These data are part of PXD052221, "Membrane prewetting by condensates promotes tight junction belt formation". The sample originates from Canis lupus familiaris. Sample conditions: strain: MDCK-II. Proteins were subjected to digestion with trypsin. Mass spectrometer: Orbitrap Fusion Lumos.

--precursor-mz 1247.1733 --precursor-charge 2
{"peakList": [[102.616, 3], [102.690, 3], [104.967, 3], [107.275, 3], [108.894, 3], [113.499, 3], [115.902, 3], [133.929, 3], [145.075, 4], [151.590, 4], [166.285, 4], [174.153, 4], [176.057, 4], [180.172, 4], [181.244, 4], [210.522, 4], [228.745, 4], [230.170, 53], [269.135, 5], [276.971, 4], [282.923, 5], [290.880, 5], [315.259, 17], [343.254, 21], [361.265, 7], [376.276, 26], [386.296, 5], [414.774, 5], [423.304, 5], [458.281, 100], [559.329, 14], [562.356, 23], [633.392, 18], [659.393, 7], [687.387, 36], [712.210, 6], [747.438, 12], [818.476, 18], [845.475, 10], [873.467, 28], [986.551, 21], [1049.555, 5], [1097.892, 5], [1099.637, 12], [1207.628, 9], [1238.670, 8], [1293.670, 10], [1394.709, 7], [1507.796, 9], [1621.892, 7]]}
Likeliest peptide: (tmt)-IN(deam)TQWLLTSGTTEANAWK(tmt)
Confidence: high, 99%
Other possibilities: -
Modified residues: a TMT 6/10/11-plex tag on the N-terminus, deamidation on N2 and a TMT 6/10/11-plex tag on K18; Molecular formula: C107[13C]8H179N25[15N]2O34; Monoisotopic mass: 2492.3317 Da; Precursor error: +0.1 ppm; Explained intensity: 77%; Cleavages seen: 13 of 17; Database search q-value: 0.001; Protein: Streptavidin (P22629)
Labelled peaks: 458.281 b2, 230.170 whole tag, 687.387 b4, 873.467 b5, 376.276 y1, 562.356 y2, 343.254 b1, 986.551 b6, 633.392 y3, 818.476 y5, 315.259 a1, 559.329 b3, 1099.637 b7, 747.438 y4, 845.475 a5, 1293.670 y10, 1507.796 y12, 1238.670 p-NH3^2, 1394.709 y11, 659.393 a4